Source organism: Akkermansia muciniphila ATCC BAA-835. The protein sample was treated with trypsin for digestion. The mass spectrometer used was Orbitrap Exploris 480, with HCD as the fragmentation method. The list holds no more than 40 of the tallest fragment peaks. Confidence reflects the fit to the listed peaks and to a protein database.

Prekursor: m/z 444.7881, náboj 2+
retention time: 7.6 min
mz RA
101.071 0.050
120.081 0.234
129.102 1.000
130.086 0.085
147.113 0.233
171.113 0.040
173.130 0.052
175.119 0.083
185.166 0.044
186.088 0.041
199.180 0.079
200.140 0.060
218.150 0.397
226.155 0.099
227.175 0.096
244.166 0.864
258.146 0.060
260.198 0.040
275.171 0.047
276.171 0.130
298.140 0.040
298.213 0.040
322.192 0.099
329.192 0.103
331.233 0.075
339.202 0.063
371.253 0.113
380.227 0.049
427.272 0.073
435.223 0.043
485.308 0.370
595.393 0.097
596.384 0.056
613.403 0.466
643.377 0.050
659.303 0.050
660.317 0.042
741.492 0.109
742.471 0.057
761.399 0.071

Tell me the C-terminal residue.
K, that is, lysine.

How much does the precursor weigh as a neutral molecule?
Take the m/z, subtract 1.00728, multiply what remains by 2, and you get 887.562 Da.

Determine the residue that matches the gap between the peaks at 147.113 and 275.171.
Gap: 128.058 | Match: glutamine (Q) | Residue mass: 128.059

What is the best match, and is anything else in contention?
FKKPLQK, 99%

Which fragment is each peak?
Q immonium	101.071
F immonium	120.081
y(1)-H2O	129.102
y(1)-NH3	130.086
y(1)	147.113
y(2)-NH3	258.146
y(2)	275.171
b(2)	276.171
int(PLQ)	339.202
y(6)++	371.253
y(4)	485.308
y(5)	613.403
y(6)	741.492

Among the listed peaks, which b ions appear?
b2.